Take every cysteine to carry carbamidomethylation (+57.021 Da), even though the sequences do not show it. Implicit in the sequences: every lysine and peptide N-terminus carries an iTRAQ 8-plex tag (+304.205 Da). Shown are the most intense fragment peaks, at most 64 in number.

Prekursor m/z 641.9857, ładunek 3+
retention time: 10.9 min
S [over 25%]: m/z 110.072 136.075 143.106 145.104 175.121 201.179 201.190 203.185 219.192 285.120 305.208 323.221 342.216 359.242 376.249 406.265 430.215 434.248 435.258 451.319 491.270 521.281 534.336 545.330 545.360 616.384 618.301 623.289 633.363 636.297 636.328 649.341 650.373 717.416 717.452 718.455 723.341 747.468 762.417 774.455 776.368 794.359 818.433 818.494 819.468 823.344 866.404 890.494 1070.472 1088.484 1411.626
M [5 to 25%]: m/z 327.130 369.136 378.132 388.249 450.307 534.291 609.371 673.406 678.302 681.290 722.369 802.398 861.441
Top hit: TN(-nh3)DSAGDGTTTASVLAR [doubtful]
Observed mass: 1922.935 Da
Fragment ions: 175.121 = y1, 342.216 = y3-NH3, 359.242 = y3, 406.265 = b1, 616.384 = y6, 618.301 = b3, 636.328 = p-NH3+++, 717.416 = y7, 776.368 = b5, 818.494 = y8, 1088.484 = b9-H2O

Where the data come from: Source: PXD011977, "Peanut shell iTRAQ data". The origin of the sample is Arachis hypogaea. Experimental condition: run type: fraction series; material: shell; extract: high-pH reversed-phase peptide fraction; itraq channels: mixed treatment conditions. Proteins were proteolysed with trypsin. Acquired on TripleTOF 5600.